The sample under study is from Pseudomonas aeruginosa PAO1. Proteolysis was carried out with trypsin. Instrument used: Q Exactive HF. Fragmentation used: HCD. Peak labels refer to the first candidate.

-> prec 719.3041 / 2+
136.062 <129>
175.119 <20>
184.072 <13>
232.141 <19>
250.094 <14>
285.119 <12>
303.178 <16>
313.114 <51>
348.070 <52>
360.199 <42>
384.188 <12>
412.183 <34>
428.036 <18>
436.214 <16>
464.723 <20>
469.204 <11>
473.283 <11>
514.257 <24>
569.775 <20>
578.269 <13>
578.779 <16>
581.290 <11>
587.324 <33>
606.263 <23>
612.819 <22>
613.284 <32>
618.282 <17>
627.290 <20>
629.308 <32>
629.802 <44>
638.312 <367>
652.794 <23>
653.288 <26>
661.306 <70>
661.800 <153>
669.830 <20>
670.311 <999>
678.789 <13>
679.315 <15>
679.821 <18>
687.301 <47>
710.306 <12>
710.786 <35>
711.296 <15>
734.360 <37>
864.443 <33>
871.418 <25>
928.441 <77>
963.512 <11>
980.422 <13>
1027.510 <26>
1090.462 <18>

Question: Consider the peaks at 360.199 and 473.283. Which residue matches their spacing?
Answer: They sit 113.084 apart, and that matches leucine or isoleucine (L/I) (residue mass 113.084).

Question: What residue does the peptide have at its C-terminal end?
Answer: Arginine, written R.

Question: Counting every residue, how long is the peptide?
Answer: It contains 13 residues.

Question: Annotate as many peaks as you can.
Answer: 175.119 = y1 +R, 232.141 = y2 +G, 303.178 = y3 +A, 360.199 = y4 +G, 473.283 = y5 +L, 587.324 = y6 +N, 734.360 = y7 +M[Oxidation], 871.418 = y8 +H, 436.214 = y8(2+), 928.441 = y9 +G, 464.723 = y9(2+), 1027.510 = y10 +V, 514.257 = y10(2+), 578.779 = y11(2+) +E, 864.443 = y9-CH4SO, 963.512 = y10-CH4SO, 569.775 = y11-H2O(2+), 613.284 = y12-H3PO4(2+), 184.072 = b2-H3PO4, 313.114 = b3-H3PO4, 412.183 = b4-H3PO4, 469.204 = b5-H3PO4, 606.263 = b6-H3PO4, 980.422 = b9-H3PO4, 670.311 = prec-H3PO4(2+), 687.301 = prec-CH4SO(2+), 710.786 = prec-NH3(2+)

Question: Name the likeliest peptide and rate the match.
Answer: NS[Phospho]EVGHM[Oxidation]NLGAGR
Probability correct: 99%

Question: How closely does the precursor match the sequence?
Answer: The m/z should be 719.3007 in theory, so the error is +4.8 ppm.